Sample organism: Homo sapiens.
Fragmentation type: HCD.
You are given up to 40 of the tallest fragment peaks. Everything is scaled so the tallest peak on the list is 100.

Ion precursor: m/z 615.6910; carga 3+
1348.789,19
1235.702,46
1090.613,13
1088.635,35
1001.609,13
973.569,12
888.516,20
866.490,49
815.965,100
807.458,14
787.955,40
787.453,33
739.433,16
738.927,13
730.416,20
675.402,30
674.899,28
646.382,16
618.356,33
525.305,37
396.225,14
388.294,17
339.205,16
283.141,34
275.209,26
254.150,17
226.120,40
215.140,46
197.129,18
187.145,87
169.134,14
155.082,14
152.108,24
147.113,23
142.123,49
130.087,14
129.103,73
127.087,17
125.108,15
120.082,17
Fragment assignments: 147.113 -> y1+, 275.209 -> y2+, 388.294 -> y3+, 646.382 -> y5+, 888.516 -> y7+, 1001.609 -> y8+, 1088.635 -> y9+, 1235.702 -> y10+, 618.356 -> y10++, 1348.789 -> y11+, 674.899 -> y11++, 738.927 -> y12++, 787.453 -> y13++, 525.305 -> y13+++, 815.965 -> y14++, 866.490 -> y15++, 215.140 -> b2+, 129.103 -> y1-H2O+, 130.087 -> y1-NH3+, 730.416 -> y12-NH3++, 807.458 -> y14-NH3++, 197.129 -> b2-H2O+, 254.150 -> b3-H2O+, 187.145 -> a2+, 127.087 -> int(GP-CO), 155.082 -> int(GP), 226.120 -> int(PQ), 283.141 -> int(GPQ), 339.205 -> int(PQL), 396.225 -> int(GPQL), 120.082 -> F immonium, 675.402 -> y11++ 13C, 739.433 -> y12++ 13C, 787.955 -> y13++ 13C
Proposed peptide: LTGPQLFSLNKEELKK 99%
PTMs: none; Theoretical neutral mass: 1844.0407 Da; Error: +5.6 ppm; Share of listed intensity explained: 89%; Backbone bonds with an ion: 13 of 15; Protein match: Epidermal growth factor receptor kinase substrate 8-like protein 2 (EPS8L2, Q9H6S3); Protein positions: 653-668; Protein's organism: Homo sapiens